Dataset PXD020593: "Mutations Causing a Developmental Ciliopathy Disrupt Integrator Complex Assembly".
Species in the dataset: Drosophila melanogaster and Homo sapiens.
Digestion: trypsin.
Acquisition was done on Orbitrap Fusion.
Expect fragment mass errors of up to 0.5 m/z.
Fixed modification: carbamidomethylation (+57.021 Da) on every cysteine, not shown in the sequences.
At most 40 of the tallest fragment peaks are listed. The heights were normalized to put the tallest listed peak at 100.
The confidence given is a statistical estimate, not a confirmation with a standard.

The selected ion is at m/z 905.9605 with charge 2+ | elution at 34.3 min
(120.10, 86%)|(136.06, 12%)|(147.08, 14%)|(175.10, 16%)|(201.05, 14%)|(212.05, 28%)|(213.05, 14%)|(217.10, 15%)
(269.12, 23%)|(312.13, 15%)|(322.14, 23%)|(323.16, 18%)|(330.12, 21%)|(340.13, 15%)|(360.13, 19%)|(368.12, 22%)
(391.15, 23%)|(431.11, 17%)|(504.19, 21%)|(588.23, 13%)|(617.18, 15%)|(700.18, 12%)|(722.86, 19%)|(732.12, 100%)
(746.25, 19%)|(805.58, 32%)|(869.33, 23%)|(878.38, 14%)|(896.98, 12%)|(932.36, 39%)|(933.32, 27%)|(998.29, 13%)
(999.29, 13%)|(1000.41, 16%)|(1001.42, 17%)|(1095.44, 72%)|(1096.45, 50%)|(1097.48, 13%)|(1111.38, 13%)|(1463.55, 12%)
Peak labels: 175.10 = y1, 391.15 = y3, 504.19 = y4, 746.25 = y6, 932.36 = y7, 1095.44 = y8, 732.12 = y12(2+), 805.58 = y13(2+), 201.05 = b2, 878.38 = b8, 722.86 = y12-H2O(2+), 330.12 = b3-H2O, 588.23 = a6, 617.18 = y5 or y10-H2O(2+), 120.10 = immonium F, 136.06 = immonium Y, 933.32 = y7 isotope, 1096.45 = y8 isotope
Possible sequences:
1) LSFPNGVYWELLSER picked at isotope +1 (confidence 0.90)
PTMs: none
Elemental formula: C85H124N20O24
Calculated monoisotopic mass: 1808.9097 Da
Matched intensity: 62%
Bond coverage: 8 of 14
Residues the ladder does not order: L1-S2, P4-V7, E10-L11, S13-E14